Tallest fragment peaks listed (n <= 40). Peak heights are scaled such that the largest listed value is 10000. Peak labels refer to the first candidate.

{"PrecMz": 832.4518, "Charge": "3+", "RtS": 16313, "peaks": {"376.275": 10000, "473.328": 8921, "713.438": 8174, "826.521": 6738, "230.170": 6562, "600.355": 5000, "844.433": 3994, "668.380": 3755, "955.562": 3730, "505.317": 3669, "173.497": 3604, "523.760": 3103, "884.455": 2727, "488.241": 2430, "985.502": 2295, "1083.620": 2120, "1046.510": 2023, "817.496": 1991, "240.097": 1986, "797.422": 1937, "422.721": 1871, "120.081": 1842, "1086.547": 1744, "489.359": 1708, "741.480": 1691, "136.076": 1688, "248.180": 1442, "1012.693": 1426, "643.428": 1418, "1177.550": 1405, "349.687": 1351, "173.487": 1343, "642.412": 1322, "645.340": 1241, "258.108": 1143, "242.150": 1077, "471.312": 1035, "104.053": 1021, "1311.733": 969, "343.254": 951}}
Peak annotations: 376.275 is y1 +K(tmt), 473.328 is y2 +P, 643.428 is y4 +GL, 817.496 is y6 +SS, 645.340 is b4, 844.433 is b6 +AQ, 1046.510 is b8 +MA, 1177.550 is b9 +M, 713.438 is y5-17, 104.053 is immonium M, 120.081 is immonium F, 230.170 is cleaved tag
Putative peptide: (tmt)-QDATAQMAMLQFISSGLPK(tmt) [strong, 90%]
Modified residues: a TMT 6/10/11-plex tag on the N-terminus and a TMT 6/10/11-plex tag on K19 | Elemental formula: C104[13C]8H185N25[15N]2O32S2 | Explained intensity: 43% | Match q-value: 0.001 | Peptide ends: one end was not made by the enzyme

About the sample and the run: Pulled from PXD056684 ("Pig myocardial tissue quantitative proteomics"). This sample is of Sus scrofa domesticus origin. Sample conditions: strain: Large White; material: myocardial tissue. Proteins were subjected to digestion with trypsin. Mass spectrometer Orbitrap Fusion, fragmentation HCD.